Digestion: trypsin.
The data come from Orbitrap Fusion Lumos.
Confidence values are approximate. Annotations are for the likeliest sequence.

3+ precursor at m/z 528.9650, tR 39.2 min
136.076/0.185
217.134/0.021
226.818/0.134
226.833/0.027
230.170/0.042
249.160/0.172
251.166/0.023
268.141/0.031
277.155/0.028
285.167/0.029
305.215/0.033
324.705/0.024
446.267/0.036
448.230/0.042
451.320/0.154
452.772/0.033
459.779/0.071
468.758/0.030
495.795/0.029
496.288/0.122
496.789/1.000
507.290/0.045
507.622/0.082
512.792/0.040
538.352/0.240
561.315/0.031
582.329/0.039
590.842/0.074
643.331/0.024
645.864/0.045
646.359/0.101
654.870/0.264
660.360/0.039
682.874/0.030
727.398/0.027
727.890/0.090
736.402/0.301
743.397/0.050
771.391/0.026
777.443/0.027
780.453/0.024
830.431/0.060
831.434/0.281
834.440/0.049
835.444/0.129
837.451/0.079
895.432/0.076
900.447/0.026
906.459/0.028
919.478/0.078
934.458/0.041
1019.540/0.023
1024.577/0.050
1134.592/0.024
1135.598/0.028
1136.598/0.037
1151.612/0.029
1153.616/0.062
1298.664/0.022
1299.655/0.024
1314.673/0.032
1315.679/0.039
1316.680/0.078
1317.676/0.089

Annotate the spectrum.
- 736.402: y10²⁺
- 654.870: y9²⁺
- 538.352: y2
- 136.076: imm. Y
- 249.160: a2
- 451.320: y1
- 646.359: y9-NH3²⁺
- 727.890: y10-NH3²⁺
- 919.478: b8
- 590.842: y8²⁺
- 1024.577: y7
- 645.864: y9-H2O²⁺
- 448.230: internal-YQR
- 512.792: y7²⁺
- 582.329: y8-NH3²⁺
- 305.215: whole tag
- 561.315: b4
- 277.155: b2
- 727.398: y10-H2O²⁺
- 324.705: y3-H2O²⁺
- 780.453: y5

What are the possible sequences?
IYQRPFGGQSK(tmtpro)
Confidence: near certain
Other possibilities: none in contention

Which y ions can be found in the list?
y1, y2, y5, y7, y8, y9 and y10.

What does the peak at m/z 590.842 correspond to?
At m/z 590.842: y8²⁺, corresponding to the last 8 residues (RPFGGQSK), charge 2+.